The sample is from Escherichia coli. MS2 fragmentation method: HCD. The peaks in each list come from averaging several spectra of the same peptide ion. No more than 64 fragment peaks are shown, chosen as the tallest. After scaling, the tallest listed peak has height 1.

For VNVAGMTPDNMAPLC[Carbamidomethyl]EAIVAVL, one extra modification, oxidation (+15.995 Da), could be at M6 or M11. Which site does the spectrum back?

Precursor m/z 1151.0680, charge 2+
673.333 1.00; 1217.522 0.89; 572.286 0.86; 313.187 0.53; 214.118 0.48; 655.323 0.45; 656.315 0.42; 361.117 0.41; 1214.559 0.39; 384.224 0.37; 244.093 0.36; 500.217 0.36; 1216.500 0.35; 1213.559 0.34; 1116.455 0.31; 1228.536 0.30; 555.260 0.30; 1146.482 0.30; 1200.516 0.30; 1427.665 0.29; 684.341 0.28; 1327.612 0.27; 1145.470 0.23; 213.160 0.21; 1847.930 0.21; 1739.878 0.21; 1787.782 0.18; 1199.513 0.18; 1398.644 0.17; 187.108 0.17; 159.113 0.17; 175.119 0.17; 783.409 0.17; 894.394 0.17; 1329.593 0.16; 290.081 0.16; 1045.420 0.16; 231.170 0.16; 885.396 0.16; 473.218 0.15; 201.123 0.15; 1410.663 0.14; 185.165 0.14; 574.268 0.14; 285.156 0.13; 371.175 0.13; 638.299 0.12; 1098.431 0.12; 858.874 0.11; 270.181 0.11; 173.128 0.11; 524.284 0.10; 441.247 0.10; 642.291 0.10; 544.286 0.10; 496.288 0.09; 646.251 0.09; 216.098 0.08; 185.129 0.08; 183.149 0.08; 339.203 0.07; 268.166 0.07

The site is M11, and the peptide is written VNVAGMTPDNM[Oxidation]APLC[Carbamidomethyl]EAIVAVL. The modification must be on M11, not on M6, to fit b6 at 572.286 and b7 at 673.333.

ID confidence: 0.99
Peaks accounted for:
231.170  y2
214.118  b2
313.187  b3
384.224  b4
441.247  b5
572.286  b6
673.333  b7
1146.482  b11
1217.522  b12
1427.665  b14
1787.782  b17
213.160  y2-H2O
555.260  b6-NH3
655.323  b7-H2O
1199.513  b12-H2O
544.286  a6
185.129  internal AI
270.181  internal VAV
285.156  internal NVA
290.081  internal C[Carbamidomethyl]E
361.117  internal C[Carbamidomethyl]EA
371.175  internal PLC[Carbamidomethyl]
500.217  internal PLC[Carbamidomethyl]E
684.341  internal PLC[Carbamidomethyl]EAI